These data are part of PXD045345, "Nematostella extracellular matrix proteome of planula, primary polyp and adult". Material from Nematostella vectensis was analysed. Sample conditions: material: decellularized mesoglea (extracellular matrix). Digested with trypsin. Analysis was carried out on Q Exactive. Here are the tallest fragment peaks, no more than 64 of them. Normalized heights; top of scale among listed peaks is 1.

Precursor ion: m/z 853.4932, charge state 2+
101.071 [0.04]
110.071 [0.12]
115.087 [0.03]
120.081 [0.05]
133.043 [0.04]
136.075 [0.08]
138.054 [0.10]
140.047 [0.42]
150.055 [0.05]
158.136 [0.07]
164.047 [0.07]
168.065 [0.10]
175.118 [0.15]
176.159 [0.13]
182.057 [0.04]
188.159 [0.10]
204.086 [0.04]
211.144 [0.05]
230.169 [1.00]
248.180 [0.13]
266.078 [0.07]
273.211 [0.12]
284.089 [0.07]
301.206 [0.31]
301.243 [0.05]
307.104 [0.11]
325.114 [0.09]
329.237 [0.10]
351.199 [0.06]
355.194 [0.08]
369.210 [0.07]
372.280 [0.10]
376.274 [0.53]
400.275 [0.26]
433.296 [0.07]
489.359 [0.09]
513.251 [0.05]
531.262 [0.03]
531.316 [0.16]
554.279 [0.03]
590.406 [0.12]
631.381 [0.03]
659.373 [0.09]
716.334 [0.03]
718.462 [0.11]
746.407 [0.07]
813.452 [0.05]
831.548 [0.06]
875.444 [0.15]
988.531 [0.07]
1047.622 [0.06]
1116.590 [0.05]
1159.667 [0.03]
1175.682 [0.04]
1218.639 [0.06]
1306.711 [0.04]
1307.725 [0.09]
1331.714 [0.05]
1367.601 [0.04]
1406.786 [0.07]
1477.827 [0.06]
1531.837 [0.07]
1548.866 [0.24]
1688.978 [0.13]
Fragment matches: tag ion (230.169), y(1)+ (376.274), b(1)+ (301.206), b(2)+ (400.275), b(3)+ (531.316), b(6)+ (875.444), y(3)+ (590.406), a(1)+ (273.211), y(4)+ (718.462), a(2)+ (372.280), y(2)+ (489.359), b(4)+ (659.373), b(5)+ (746.407), b(7)+ (988.531), y(7)+ (1047.622), y(5)+ (831.548), b(8)+ (1116.590), imm(Q) (101.071), y(9)+ (1306.711), y(8)+ (1175.682), a(4)+ (631.381)
Potential peptides:
#1 (tmt)-AVMQSEIQTIK(tmt), 90%
Modifications: a TMT 6/10/11-plex tag on the N-terminus and a TMT 6/10/11-plex tag on K11
Mass error: -7.7 ppm
Bonds covered: 10 of 10
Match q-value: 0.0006
Stretches of unproven order: none